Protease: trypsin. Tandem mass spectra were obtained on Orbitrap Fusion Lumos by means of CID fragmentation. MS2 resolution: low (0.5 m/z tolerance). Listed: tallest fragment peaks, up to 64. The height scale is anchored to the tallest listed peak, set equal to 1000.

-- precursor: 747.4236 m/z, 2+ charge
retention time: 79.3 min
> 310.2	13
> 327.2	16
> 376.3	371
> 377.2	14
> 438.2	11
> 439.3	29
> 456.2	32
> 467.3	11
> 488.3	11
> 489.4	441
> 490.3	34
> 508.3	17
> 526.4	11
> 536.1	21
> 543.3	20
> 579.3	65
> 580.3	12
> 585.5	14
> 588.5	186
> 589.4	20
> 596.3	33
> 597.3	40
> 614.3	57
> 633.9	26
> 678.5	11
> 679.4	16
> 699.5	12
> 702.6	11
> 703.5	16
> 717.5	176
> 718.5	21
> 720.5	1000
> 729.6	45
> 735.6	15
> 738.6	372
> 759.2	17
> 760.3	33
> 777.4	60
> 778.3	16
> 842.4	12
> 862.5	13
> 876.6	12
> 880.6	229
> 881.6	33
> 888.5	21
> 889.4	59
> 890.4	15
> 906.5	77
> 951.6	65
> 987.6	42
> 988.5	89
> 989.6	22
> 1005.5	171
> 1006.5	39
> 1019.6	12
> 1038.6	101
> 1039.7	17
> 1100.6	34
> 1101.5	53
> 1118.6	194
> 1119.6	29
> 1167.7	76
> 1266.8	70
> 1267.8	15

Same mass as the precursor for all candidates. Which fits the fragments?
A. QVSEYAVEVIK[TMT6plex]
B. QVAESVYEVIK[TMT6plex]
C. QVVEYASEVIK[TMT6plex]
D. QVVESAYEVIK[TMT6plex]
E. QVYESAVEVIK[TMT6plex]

QVVESAYEVIK[TMT6plex], labeled D.

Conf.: near certain
Peak identities:
376.3	y1
377.2	y1+i
439.3	b4-NH3
456.2	b4
489.4	y2
490.3	y2+i
588.5	y3
589.4	y3+i
596.3	b6-H2O
597.3	b6-NH3
614.3	b6
633.9	y9^2
717.5	y4
718.5	y4+i
738.6	parent-H2O^2
760.3	b7-NH3
777.4	b7
778.3	b7+i
880.6	y5
881.6	y5+i
888.5	b8-H2O
889.4	b8-NH3
890.4	b8-NH3+i
906.5	b8
951.6	y6
987.6	b9-H2O
988.5	b9-NH3
989.6	b9-NH3+i
1005.5	b9
1006.5	b9+i
1038.6	y7
1039.7	y7+i
1100.6	b10-H2O
1101.5	b10-NH3
1118.6	b10
1119.6	b10+i
1167.7	y8
1266.8	y9
1267.8	y9+i